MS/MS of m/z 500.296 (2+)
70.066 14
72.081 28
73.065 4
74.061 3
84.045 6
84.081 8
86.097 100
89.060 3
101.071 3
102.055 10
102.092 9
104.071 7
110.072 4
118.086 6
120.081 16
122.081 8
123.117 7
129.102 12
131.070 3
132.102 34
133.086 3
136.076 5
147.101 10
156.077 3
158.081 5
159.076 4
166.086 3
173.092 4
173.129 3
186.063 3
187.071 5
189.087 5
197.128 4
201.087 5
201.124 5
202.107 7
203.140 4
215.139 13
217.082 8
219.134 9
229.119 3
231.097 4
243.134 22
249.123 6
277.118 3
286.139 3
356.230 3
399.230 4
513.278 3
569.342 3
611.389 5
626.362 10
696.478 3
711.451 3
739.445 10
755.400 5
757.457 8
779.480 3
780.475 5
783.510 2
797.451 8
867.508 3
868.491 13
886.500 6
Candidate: LERPTSLAL 0.40; else LERVAIDAL 0.25
More than one sequence is compatible with the scan.
Fragment matches (top candidate):
mz,ion
70.066,imm P
74.061,imm T
84.045,imm E-H2O
86.097,imm L/I
102.055,imm E
132.102,y_1
173.129,int. SL-CO
189.087,int. TS
201.124,int. SL
203.140,y_2
215.139,a_2
243.134,b_2
286.139,int. PTS
399.230,b_3
739.445,y_7-H2O
757.457,y_7
797.451,b_7
868.491,b_8
886.500,y_8

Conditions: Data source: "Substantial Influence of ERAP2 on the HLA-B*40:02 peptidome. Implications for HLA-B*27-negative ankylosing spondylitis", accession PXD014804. Organism(s): Homo sapiens. Recorded for this sample: strain: HMy2.C1R transfected with HLA-B*40:02; material: B lymphoblastoid cells; extract: HLA class I-bound peptides (W6/32 immunoaffinity, acid elution). No protease digestion was performed before the peptides were measured. Fragmentation by HCD; spectra measured on Q Exactive.